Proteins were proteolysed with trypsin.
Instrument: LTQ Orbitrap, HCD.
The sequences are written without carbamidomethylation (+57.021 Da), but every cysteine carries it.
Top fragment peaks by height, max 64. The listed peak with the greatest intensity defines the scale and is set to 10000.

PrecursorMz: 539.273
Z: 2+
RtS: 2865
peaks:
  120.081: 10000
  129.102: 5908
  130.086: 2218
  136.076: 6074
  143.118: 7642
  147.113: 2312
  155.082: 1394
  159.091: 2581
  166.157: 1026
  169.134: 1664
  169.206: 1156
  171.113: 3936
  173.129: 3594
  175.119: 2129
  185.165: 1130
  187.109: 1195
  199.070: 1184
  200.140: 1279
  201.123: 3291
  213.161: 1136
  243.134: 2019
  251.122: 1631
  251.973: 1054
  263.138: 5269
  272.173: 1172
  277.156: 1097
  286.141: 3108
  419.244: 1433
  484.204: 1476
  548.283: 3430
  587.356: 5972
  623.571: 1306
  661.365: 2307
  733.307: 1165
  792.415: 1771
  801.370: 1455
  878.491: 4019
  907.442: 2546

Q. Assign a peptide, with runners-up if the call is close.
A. GIDMIEFPR
P(correct): 99%

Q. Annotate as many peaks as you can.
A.
y1: 175.119
y2: 272.173
y3: 419.244
y4: 548.283
y5: 661.365
y6: 792.415
y7: 907.442
b2: 171.113
b3: 286.141
a2: 143.118
F immonium: 120.081

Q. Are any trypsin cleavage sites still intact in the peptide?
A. No missed cleavages.

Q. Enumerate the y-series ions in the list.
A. y1, y2, y3, y4, y5, y6 and y7.

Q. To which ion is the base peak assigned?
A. m/z 120.081 = F immonium; the immonium ion of phenylalanine.

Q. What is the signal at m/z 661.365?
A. m/z 661.365: y5, the last 5 residues (IEFPR), charge 1+.